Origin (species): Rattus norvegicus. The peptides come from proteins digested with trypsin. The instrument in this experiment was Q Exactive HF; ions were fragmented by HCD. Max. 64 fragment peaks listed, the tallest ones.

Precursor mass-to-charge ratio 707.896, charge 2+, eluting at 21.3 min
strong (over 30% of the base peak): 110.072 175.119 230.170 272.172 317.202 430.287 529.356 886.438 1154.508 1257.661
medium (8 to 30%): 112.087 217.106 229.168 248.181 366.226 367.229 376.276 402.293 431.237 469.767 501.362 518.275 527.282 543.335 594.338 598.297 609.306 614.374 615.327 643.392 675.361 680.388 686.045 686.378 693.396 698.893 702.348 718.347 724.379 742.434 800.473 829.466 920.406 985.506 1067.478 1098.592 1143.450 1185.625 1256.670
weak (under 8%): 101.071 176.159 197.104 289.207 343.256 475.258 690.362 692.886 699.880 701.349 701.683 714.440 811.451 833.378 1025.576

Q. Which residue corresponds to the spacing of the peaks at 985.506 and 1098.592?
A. The gap amounts to 113.086; the matching residue is leucine or isoleucine (L/I) at residue mass 113.084.

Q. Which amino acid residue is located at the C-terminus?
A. The residue is arginine (R).

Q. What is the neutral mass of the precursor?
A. With 1.00728 as the proton mass, (m/z − 1.00728) × 2 = 1413.777 Da.

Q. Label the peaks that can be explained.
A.
y1 +R: 175.12
y5: 615.33
y6 +S: 702.35
y8 +PS: 886.44
y9 +V: 985.51
y10 +I: 1098.59
b1 +[TMT6plex]-S: 317.20
b2 +I: 430.29
b3 +V: 529.36
b6 +PSS: 800.47
b8 +PQ: 1025.58
y5-NH3: 598.30
a1: 289.21
a2: 402.29
a3: 501.36
p-H2O++: 698.89
Q immonium: 101.07
R-NH3 immonium: 112.09
cleaved tag: 230.17

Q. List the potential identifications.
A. [TMT6plex]-SIVPSSPQSQR - 0.99